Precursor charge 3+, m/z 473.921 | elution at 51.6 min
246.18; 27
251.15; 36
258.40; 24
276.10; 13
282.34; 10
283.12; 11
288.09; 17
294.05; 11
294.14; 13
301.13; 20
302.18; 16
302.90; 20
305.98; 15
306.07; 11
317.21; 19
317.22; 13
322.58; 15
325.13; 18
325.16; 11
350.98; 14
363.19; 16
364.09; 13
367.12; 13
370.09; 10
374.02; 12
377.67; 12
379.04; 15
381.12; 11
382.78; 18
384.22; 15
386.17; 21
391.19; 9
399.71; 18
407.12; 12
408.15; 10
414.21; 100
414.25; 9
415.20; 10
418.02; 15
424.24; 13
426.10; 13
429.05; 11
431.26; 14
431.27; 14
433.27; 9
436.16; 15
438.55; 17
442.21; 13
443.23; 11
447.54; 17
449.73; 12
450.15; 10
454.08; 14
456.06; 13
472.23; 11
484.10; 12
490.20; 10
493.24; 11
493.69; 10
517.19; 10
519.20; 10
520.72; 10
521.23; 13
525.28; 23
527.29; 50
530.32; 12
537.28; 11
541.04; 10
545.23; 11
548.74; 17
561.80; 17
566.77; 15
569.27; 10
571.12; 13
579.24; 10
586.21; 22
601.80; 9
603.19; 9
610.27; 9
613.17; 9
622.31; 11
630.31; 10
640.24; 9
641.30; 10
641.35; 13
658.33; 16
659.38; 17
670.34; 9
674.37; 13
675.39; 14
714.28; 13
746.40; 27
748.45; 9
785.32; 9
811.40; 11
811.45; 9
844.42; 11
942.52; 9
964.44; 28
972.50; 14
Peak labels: 246.18 [y2]; 317.21 [y3]; 431.26 [y4]; 530.32 [y5]; 659.38 [y6]; 746.40 [y7]; 251.15 [b2]; 414.21 [b3]; 527.29 [b4]; 674.37 [b5]; 641.35 [y6-H2O]; 384.22 [internal VNAV]
Leading candidate: IHYLFSEVNAVK (confidence 0.90)
PTMs: none
Elemental formula: C67H102N16O18
Share of listed intensity explained: 23%
Cleavages seen: 9 of 11
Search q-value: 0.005
Observed mass: 1418.741 Da

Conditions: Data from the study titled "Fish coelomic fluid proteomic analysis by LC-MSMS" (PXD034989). Protease: trypsin. The instrument used was timsTOF Pro.